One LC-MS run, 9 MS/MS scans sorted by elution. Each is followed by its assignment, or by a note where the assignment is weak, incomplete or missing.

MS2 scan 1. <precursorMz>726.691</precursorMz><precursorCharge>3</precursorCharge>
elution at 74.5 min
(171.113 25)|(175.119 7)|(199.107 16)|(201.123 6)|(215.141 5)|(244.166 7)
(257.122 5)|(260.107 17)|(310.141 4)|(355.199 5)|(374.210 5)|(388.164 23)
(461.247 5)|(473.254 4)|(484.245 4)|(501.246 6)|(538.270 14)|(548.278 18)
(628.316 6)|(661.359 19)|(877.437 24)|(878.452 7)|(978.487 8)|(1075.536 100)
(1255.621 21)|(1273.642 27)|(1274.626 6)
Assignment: MQQITSSQPTPTSELSSAQR at M+1 [near certain]
Molecular formula: C88H149N27O35S
Calculated mass: 2176.0430 Da
Explained intensity: 92%
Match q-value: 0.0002
Protein's organism: Saccharomyces cerevisiae
Ions assigned:
- PT-28 internal, 171.113
- y1, 175.119
- PT internal, 199.107
- LS internal, 201.123
- IT internal, 215.141
- QQ internal, 257.122
- b2, 260.107
- y3, 374.210
- b3, 388.164
- y4, 461.247
- a4, 473.254
- b4, 501.246
- y10^2+, 538.270
- y5, 548.278
- y12-18^2+, 628.316
- y6, 661.359
- y8, 877.437
- y9, 978.487
- y10, 1075.536
- y12-18, 1255.621
- y12, 1273.642

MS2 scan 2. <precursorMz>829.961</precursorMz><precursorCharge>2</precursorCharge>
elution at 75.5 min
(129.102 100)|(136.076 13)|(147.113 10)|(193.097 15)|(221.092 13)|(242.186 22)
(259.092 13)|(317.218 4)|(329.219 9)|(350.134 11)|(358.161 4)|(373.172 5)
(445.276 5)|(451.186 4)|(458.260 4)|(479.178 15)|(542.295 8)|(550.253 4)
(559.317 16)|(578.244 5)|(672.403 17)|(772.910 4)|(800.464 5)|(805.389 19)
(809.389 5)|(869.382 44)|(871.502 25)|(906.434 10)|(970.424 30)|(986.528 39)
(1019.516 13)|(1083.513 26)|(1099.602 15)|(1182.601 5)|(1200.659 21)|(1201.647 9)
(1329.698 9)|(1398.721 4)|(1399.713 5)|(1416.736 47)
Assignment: LKSETIDAQINQGLK at M+1 [near certain]
Molecular formula: C71H124N20O25
Calculated mass: 1656.9046 Da
Explained intensity: 58%
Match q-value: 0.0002
Protein's organism: Saccharomyces cerevisiae
Ions assigned:
- y1-18, 129.102
- y1, 147.113
- b2, 242.186
- y3, 317.218
- b3, 329.219
- y4, 445.276
- b4, 458.260
- y5-17, 542.295
- b5, 559.317
- b6, 672.403
- y14^2+, 772.910
- y7, 800.464
- y8, 871.502
- b9, 986.528
- b10, 1099.602
- y11, 1200.659
- y12, 1329.698
- b13, 1398.721
- y13-17, 1399.713
- y13, 1416.736

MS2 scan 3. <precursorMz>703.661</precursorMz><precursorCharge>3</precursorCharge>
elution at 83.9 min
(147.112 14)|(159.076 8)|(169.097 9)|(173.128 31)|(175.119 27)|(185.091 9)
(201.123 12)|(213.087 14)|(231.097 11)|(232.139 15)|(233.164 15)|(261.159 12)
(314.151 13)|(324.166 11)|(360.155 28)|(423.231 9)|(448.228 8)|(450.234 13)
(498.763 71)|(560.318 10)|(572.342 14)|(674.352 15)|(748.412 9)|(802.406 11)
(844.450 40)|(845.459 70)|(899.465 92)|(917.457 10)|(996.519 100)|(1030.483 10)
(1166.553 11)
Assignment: ETFLSASDM(ox)NPPQNSQLGR at M+1 [very likely]; alternatively ETFLSASDM(ox)N(deam)PPQNSQLGR [long shot]
The extra dalton could be deamidation or an isotope peak.
Molecular formula: C87H138N26O33S
Calculated mass: 2106.9640 Da
Explained intensity: 67%
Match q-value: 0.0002
Protein's organism: Saccharomyces cerevisiae
Ions assigned for the leading candidate:
- SA internal, 159.076
- LS-28 internal, 173.128
- y1, 175.119
- LS internal, 201.123
- b2-18, 213.087
- b2, 231.097
- y2, 232.139
- FL-28 internal, 233.164
- FL internal, 261.159
- b3-18, 360.155
- y8^2+, 450.234
- y9^2+, 498.763
- y5, 560.318
- y6, 674.352
- y7, 802.406
- y8, 899.465
- y9, 996.519

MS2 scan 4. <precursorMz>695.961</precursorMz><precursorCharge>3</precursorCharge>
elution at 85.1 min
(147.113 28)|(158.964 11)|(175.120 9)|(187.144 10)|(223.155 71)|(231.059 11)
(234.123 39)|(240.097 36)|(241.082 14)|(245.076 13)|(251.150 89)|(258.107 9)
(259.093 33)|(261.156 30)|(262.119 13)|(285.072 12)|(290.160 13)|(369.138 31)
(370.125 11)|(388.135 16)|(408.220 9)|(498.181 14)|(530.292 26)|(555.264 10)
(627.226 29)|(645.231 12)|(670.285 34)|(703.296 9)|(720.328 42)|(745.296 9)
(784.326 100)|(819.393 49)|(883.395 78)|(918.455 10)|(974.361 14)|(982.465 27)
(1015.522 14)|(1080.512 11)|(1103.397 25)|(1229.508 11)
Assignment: EQEEEVDDEVVNDM(ox)FGGK at M+1 [near certain]
Molecular formula: C85H129N21O38S
Calculated mass: 2083.8528 Da
Explained intensity: 67%
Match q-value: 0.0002
Protein's organism: Saccharomyces cerevisiae
Ions assigned:
- y1, 147.113
- DD internal, 231.059
- b2-18, 240.097
- b2-17, 241.082
- DE internal, 245.076
- b2, 258.107
- EE internal, 259.093
- y3, 261.156
- FGG internal, 262.119
- b3-18, 369.138
- b3-17, 370.125
- EEE internal, 388.135
- y4, 408.220
- b4-18, 498.181
- y5, 555.264
- b5-18, 627.226
- b5, 645.231
- y6, 670.285
- y7-64, 720.328
- y7, 784.326
- y8-64, 819.393
- y8, 883.395
- b8, 974.361
- y9, 982.465
- b9, 1103.397

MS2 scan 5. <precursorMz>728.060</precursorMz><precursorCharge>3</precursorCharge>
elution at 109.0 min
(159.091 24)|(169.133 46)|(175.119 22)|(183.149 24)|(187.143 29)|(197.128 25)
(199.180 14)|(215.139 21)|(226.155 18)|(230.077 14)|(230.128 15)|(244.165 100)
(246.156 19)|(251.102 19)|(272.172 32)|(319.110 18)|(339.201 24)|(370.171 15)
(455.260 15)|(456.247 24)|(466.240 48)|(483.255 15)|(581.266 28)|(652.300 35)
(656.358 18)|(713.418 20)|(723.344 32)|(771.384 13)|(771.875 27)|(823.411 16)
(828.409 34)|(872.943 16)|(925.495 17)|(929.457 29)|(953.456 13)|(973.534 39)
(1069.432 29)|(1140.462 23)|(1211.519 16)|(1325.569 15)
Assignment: ITPVTGDKVVELTGDSLPDPK at M+1 [very likely]
Molecular formula: C96H161N23O34
Calculated mass: 2180.1576 Da
Explained intensity: 31%
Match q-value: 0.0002
Protein's organism: Saccharomyces cerevisiae
Ions assigned:
- a2, 187.143
- b2-18, 197.128
- b2, 215.139
- y2-18, 226.155
- y2, 244.165
- y4, 456.247
- y6, 656.358
- y7, 771.384
- y8, 828.409
- y9, 929.457

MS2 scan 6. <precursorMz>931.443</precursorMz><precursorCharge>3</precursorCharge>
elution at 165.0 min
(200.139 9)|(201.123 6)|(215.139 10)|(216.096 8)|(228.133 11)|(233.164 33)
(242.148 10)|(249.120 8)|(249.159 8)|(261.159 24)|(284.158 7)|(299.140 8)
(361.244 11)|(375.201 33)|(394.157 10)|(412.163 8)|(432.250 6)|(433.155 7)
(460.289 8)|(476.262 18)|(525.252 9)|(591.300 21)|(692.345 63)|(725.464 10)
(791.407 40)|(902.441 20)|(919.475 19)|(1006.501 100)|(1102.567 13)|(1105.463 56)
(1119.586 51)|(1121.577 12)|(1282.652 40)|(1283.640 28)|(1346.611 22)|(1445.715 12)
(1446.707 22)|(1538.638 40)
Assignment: FLNIDDEEELQYYLSQVTDDTLK at M+1 [near certain]
Molecular formula: C124H187N27O46
Calculated mass: 2790.3124 Da
Explained intensity: 80%
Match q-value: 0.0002
Protein's organism: Saccharomyces cerevisiae
Ions assigned:
- LN-28 internal, 200.139
- LS internal, 201.123
- TL internal, 215.139
- SQ internal, 216.096
- LN internal, 228.133
- a2, 233.164
- LQ internal, 242.148
- b2, 261.159
- y3, 361.244
- b3, 375.201
- TDDT internal, 433.155
- y4, 476.262
- y5, 591.300
- y6, 692.345
- y7, 791.407
- y8-17, 902.441
- y8, 919.475
- y9, 1006.501
- y10-17, 1102.567
- b9, 1105.463
- y10, 1119.586
- y11, 1282.652
- b11, 1346.611
- y12, 1445.715
- y12 isotope, 1446.707

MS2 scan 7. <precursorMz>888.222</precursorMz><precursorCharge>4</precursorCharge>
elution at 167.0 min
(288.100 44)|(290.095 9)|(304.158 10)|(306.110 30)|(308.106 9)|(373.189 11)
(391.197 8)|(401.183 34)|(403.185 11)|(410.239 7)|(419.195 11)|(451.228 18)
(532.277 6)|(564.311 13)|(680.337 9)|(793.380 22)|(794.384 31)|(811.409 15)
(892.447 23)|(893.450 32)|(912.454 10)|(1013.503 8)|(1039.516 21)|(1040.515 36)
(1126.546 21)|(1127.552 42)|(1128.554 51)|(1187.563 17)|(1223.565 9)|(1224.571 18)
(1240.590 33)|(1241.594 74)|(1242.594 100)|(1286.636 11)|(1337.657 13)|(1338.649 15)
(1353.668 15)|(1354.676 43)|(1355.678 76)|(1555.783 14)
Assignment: IQSVPLVIGQFLEPIDQNTGIVSSTTGMSYVVR at M+1 [toss-up]
Ions assigned:
- b4-18, 410.239
- y7-17, 794.384
- y7, 811.409
- y8, 912.454
- y9, 1013.503
- y21^2+, 1127.552
- y11, 1187.563
- y12, 1286.636

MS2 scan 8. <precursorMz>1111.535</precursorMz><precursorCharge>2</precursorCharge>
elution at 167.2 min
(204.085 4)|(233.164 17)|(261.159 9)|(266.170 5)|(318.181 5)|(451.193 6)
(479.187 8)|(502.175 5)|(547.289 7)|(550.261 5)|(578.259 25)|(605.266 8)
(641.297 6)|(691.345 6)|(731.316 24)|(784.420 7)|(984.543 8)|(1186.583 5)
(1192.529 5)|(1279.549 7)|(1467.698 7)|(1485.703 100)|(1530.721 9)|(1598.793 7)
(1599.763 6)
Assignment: FLGSSMLPSDSDSLFETLFK at M+1 [very likely]
Molecular formula: C101H153N21O33S
Calculated mass: 2220.0660 Da
Explained intensity: 59%
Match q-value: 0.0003
Protein's organism: Saccharomyces cerevisiae
Ions assigned:
- a2, 233.164
- b2, 261.159
- b3, 318.181
- PSDSD internal, 502.175
- b6-18, 605.266
- y6, 784.420
- y8, 984.543
- y10, 1186.583
- y13-18, 1467.698
- y13, 1485.703
- y14, 1598.793

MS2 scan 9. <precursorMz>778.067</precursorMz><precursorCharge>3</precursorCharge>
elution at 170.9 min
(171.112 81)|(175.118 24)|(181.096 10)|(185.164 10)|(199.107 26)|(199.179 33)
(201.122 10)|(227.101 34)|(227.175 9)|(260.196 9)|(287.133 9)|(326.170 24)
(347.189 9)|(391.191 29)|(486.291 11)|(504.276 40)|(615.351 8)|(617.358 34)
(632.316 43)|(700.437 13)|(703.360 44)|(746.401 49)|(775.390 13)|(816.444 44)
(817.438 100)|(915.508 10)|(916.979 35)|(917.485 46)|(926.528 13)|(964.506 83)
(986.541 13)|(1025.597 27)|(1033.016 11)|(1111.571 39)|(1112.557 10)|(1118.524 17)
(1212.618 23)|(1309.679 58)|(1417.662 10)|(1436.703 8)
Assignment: VAVDDPSVLAEVEAVLAGVEAEK plus a sodium ion in place of a proton (+21.982 Da), site not determined [toss-up]
Ions assigned:
- b2, 171.112
- y3, 347.189
- y6, 632.316
- y7, 703.360
- y15^2+, 775.390
- y8, 816.444
- y9, 915.508
- y18^2+, 916.979
- y18^2+ isotope, 917.485
- y10, 986.541
- b11, 1118.524
- b14, 1417.662
- y14, 1436.703

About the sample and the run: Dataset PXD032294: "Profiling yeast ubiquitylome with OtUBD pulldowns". organism=Saccharomyces cerevisiae. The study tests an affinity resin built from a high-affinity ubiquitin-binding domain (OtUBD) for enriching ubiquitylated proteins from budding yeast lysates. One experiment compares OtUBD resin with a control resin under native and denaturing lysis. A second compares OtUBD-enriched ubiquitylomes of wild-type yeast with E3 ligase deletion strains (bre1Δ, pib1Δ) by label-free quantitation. Recorded for this sample: material: whole cell lysate, affinity pulldown eluate; medium: YPD; time: mid-exponential phase. Peptides were produced with trypsin as the protease. The instrument used was Q Exactive.